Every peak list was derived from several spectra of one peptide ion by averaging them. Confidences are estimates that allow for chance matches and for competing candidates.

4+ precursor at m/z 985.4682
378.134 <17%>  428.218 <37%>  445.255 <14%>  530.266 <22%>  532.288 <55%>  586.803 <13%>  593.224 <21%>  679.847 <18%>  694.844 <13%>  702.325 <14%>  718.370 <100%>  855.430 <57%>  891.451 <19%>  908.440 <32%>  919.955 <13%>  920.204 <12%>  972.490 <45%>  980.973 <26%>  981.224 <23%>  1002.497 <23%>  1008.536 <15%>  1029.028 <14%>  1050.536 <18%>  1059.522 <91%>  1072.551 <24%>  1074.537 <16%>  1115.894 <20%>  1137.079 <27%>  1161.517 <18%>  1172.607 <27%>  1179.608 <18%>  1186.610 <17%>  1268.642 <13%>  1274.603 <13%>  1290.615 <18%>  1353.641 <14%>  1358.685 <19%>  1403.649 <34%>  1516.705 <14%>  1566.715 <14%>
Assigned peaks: 378.134 b(3), 428.218 y(7)^2+, 445.255 y(4), 530.266 y(9)^2+, 532.288 y(5), 586.803 y(10)^2+, 593.224 b(5), 679.847 y(11)^2+, 702.325 b(12)^2+, 718.370 y(6), 855.430 y(7), 919.955 y(31)^4+, 920.204 y(31)^4+ isotope, 980.973 p-H2O^4+, 981.224 p-NH3^4+, 1002.497 y(8), 1059.522 y(9), 1161.517 b(10), 1172.607 y(10), 1274.603 b(11), 1358.685 y(11), 1403.649 b(12), 1566.715 b(13)
Assignment: FDDTNPVKEDIEYVESIKN(deam)DVEWLGFHWSGNVR
Estimated confidence: 70%
Competing matches: FDDTN(deam)PVKEDIEYVESIKNDVEWLGFHWSGNVR (prob. 20%)
The peaks do not settle the modification site.
Source protein: Glutamine--tRNA ligase (glnS, P00962)

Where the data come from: The sample analysed here came from Escherichia coli. The peptide ions were fragmented by HCD.